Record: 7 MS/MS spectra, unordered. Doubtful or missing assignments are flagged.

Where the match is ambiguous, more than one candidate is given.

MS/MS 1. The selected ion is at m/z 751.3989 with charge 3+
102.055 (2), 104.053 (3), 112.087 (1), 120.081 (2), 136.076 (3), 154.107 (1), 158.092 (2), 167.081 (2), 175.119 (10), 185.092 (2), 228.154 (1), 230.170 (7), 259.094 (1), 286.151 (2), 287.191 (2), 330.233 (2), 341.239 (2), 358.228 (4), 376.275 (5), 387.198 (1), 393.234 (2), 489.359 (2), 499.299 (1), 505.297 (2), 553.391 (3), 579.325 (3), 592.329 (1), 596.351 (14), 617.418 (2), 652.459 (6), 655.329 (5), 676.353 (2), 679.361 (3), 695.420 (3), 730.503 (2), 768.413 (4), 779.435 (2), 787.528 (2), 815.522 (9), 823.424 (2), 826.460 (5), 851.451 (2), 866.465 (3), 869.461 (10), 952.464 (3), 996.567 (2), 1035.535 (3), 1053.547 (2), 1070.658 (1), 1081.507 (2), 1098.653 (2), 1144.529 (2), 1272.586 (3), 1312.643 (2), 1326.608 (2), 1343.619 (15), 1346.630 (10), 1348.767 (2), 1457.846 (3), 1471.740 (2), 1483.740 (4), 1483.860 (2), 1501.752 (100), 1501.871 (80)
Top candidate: (+229.16)-YFDLTPSMAGIMVPPVQR as its M+1 isotope (confident)
Interpreted peaks: 175.119 (y1); 499.299 (y4); 596.351 (y5); 695.420 (y6); 826.460 (y7); 996.567 (y9); 393.234 (b1); 655.329 (b3); 768.413 (b4); 869.461 (b5); 1053.547 (b7); 1312.643 (b10); 158.092 (y1-NH3); 286.151 (y2-NH3); 579.325 (y5-NH3); 851.451 (b5-H2O); 1035.535 (b7-H2O); 104.053 (immonium M); 112.087 (immonium R-NH3); 120.081 (immonium F); 136.076 (immonium Y); 230.170 (tag ion)

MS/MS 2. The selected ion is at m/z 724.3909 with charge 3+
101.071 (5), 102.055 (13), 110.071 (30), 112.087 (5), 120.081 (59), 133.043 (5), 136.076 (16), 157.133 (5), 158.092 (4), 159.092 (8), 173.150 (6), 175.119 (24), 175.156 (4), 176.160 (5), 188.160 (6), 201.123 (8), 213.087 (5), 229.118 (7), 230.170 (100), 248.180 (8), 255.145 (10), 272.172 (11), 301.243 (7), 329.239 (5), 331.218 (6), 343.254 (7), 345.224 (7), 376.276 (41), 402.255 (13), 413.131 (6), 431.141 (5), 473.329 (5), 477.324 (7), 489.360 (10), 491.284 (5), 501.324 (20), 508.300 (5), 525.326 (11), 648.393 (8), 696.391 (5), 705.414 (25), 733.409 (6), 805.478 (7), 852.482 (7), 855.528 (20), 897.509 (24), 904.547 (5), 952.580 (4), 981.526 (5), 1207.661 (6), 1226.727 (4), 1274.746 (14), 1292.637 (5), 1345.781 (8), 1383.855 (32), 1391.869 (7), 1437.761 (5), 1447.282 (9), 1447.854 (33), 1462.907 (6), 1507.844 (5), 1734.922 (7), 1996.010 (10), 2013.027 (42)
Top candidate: (+229.16)-FNLETEWK(+229.16)NNYPR as its M+2 isotope (likely)
Interpreted peaks: 175.119 (y1); 272.172 (y2); 491.284 (b2); 733.409 (b4); 1734.922 (b10); 158.092 (y1-NH3); 255.145 (y2-NH3); 705.414 (a4); 102.055 (immonium E); 112.087 (immonium R-NH3); 120.081 (immonium F); 136.076 (immonium Y); 159.092 (immonium W); 230.170 (tag ion)

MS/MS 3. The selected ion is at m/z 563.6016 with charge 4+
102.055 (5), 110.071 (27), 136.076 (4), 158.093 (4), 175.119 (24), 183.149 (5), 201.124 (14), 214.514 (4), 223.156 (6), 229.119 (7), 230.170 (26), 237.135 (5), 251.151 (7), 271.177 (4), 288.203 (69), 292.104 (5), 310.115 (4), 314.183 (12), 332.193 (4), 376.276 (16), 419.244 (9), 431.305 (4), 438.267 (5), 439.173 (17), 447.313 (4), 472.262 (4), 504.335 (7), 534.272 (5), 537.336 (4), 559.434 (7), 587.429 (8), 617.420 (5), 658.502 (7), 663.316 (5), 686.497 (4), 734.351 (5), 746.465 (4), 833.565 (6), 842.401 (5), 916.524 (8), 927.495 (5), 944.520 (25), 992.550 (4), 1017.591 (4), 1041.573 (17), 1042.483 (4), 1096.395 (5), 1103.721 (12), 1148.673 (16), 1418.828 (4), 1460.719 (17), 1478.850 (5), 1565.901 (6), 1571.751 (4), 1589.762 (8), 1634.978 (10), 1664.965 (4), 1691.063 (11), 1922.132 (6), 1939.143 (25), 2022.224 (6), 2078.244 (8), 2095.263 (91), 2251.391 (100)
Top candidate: (+229.16)-K(+229.16)VFAEN(+0.98)K(+229.16)EIQK(+229.16) (probable)
Interpreted peaks: 376.276 (y1); 504.335 (y2); 617.420 (y3); 746.465 (y4); 1103.721 (y5); 1418.828 (y8); 1565.901 (y9); 1664.965 (y10); 587.429 (b1); 686.497 (b2); 833.565 (b3); 1148.673 (b6); 1634.978 (b8); 559.434 (a1); 658.502 (a2); 2251.391 (precursor); 102.055 (immonium E); 230.170 (tag ion)

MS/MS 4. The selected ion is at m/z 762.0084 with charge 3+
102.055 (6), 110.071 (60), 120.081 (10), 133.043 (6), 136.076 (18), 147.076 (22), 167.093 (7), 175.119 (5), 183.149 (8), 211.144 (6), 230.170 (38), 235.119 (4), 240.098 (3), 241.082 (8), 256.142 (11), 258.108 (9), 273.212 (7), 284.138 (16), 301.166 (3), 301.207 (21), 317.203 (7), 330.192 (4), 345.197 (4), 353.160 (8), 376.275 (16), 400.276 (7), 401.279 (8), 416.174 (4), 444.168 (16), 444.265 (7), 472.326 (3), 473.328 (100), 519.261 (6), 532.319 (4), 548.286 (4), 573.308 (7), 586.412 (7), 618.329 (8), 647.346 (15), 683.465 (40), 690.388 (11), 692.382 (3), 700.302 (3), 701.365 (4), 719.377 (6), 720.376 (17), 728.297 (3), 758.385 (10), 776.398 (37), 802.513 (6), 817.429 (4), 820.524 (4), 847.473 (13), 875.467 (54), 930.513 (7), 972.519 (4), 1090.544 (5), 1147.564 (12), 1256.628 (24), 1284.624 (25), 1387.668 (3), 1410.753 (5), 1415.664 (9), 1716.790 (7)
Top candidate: (+229.16)-VDEFPLC(+57.02)GHMVSDEYEQ (confident)
Interpreted peaks: 147.076 (y1); 444.265 (b2); 573.308 (b3); 720.376 (b4); 817.429 (b5); 930.513 (b6); 1090.544 (b7); 1147.564 (b8); 1284.624 (b9); 1415.664 (b10); 1716.790 (b13); 258.108 (y2-H2O); 692.382 (a4); 1256.628 (a9); 1387.668 (a10); 102.055 (immonium E); 110.071 (immonium H); 120.081 (immonium F); 133.043 (immonium C(cam)); 136.076 (immonium Y); 230.170 (tag ion)

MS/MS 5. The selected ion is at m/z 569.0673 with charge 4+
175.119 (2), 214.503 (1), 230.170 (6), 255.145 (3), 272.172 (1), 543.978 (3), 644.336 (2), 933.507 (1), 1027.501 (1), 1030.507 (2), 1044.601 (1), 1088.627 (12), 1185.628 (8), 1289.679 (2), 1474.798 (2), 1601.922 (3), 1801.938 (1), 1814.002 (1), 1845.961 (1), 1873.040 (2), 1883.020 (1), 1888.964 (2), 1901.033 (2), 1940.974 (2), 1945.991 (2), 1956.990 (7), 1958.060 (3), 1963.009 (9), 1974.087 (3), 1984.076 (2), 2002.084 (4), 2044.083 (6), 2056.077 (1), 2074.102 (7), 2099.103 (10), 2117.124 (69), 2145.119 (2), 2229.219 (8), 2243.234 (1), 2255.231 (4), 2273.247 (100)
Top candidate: (+229.16)-SNQN(-17.03)GK(+229.16)DSK(+229.16)PSSTPR (unlikely); alternatively (+229.16)-SN(-17.03)QNGK(+229.16)DSK(+229.16)PSSTPR (unlikely)
Interpreted peaks (best match): 175.119 (y1); 272.172 (y2); 644.336 (y6); 1088.627 (y8); 1185.628 (b7); 543.978 (b9+++); 1814.002 (b11); 1901.033 (b12); 2002.084 (b13); 255.145 (y2-NH3); 1883.020 (b12-H2O); 1984.076 (b13-H2O); 1873.040 (a12); 1974.087 (a13); 2273.247 (precursor); 230.170 (tag ion)

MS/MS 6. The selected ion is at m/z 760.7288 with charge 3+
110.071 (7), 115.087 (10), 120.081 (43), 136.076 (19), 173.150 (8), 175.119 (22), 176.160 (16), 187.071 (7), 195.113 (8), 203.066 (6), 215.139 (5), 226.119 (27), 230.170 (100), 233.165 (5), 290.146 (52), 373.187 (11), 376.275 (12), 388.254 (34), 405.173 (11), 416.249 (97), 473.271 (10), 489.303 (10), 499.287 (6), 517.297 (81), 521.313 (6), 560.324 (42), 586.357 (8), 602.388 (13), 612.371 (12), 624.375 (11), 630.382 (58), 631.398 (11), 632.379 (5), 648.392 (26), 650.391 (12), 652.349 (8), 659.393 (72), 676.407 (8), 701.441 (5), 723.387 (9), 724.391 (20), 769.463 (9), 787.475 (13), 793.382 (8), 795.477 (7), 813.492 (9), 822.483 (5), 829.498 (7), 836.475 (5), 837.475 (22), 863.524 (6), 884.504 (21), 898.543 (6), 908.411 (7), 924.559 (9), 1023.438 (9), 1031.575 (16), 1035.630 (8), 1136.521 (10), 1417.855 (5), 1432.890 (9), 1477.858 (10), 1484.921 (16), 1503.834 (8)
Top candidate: (+229.16)-TTQVPQFILDDFIQN(+0.98)DR (confident)
Interpreted peaks: 175.119 (y1); 290.146 (y2); 405.173 (y3); 793.382 (y6); 908.411 (y7); 1023.438 (y8); 1136.521 (y9); 560.324 (b3); 659.393 (b4); 884.504 (b6); 1031.575 (b7); 631.398 (a4); 373.187 (internal PQF); 120.081 (immonium F); 230.170 (tag ion)

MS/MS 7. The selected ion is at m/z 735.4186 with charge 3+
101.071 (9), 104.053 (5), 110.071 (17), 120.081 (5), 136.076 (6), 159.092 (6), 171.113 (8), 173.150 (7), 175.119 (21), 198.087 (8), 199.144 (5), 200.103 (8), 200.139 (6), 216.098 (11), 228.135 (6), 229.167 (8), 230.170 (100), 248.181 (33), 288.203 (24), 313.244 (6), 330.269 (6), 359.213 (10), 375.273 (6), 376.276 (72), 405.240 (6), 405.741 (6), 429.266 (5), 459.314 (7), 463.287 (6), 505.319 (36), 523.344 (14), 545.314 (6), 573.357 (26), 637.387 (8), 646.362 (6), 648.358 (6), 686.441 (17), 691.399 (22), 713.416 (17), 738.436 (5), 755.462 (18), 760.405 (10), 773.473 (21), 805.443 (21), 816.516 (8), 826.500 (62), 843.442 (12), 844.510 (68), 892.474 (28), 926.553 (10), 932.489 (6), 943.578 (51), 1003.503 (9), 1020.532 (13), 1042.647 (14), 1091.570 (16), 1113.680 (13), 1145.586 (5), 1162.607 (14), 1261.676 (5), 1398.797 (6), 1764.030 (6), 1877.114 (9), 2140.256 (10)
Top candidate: K(+229.16)TNLSAVVAAQSNWEK(+229.16) (confident)
Interpreted peaks: 376.276 (y1); 505.319 (y2); 691.399 (y3); 805.443 (y4); 892.474 (y5); 1020.532 (y6); 1091.570 (y7); 1162.607 (y8); 1261.676 (y9); 459.314 (b2); 573.357 (b3); 686.441 (b4); 773.473 (b5); 844.510 (b6); 943.578 (b7); 1042.647 (b8); 1113.680 (b9); 1003.503 (y6-NH3); 1145.586 (y8-NH3); 755.462 (b5-H2O); 826.500 (b6-H2O); 926.553 (b7-NH3); 463.287 (b7-H2O++); 330.269 (a1); 816.516 (a6); 171.113 (internal AV); 198.087 (internal TN-H2O); 199.144 (internal VV); 200.103 (internal AQ); 200.139 (internal NL-CO); 216.098 (internal TN); 228.135 (internal NL); 101.071 (immonium Q); 159.092 (immonium W); 230.170 (tag ion)

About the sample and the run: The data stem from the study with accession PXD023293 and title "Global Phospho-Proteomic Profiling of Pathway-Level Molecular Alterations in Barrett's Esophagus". Source species: Homo sapiens. Proteins were digested with trypsin. Instrument used: Q Exactive HF-X. Multiply charged fragments may be listed at their singly charged m/z, since the data were charge-deconvoluted.